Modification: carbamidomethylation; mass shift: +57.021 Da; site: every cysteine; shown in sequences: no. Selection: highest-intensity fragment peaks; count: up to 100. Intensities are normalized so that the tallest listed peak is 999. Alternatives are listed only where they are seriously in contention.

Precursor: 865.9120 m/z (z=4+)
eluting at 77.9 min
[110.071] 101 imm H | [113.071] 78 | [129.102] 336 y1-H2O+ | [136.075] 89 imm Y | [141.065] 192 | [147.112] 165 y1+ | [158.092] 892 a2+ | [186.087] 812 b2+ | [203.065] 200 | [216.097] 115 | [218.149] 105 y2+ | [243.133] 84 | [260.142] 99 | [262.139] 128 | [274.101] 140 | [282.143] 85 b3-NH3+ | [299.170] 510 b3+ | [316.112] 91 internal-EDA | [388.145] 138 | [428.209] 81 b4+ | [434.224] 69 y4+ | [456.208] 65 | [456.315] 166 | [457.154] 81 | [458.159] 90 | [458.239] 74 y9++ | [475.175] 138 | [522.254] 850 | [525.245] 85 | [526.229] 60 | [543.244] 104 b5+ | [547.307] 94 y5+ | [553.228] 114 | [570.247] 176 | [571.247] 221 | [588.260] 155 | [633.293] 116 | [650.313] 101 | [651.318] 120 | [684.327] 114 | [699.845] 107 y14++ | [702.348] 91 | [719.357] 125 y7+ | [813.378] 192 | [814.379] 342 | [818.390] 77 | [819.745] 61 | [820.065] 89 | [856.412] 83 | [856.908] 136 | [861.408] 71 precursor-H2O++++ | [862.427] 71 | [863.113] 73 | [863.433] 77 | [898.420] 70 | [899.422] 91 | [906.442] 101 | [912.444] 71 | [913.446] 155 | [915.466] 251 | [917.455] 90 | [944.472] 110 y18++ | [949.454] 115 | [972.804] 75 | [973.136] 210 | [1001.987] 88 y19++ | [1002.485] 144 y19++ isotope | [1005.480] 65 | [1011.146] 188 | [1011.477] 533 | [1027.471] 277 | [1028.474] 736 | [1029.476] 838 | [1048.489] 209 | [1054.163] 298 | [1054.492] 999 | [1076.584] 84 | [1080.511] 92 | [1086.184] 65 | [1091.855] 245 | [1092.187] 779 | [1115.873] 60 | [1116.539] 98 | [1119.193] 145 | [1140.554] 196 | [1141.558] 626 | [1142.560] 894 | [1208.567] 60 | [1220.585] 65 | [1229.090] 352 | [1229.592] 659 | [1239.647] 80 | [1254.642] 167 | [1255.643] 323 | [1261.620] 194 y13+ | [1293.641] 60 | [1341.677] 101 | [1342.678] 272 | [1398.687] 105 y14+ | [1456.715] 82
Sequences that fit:
- NALEDAEM[Oxidation]DPKEVDYINVHGTSTPVGDISEAK, probability 90%
Modifications: oxidation on M8
Formula: C146H230N38O57S
Monoisotopic mass: 3459.5988 Da
Matched intensity: 22%
Backbone bonds with an ion: 14 of 31
Stretches of unproven order: N1-A2, A6-V13, Y15-V18, G20-T23, P24-V25, G26-D27, S29-E30
Apparently also in the isolation window: SDANSLIDVYQPYDK, 2+, precursor 864.41. Ions: b2+ 203.065, y2+ 262.139, b3+ 274.101, b4+ 388.145, b5+ 475.175, y4+ 522.254, b6+ 588.260, y5+ 650.313, y6+ 813.378, y7+ 912.444, y8+ 1027.471, y9+ 1140.554

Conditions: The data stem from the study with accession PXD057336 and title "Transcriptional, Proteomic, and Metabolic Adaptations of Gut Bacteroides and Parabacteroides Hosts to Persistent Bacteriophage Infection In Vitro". Enzyme used for proteolysis: trypsin. For these measurements the instrument was Orbitrap Exploris 480 and fragmentation was done by HCD.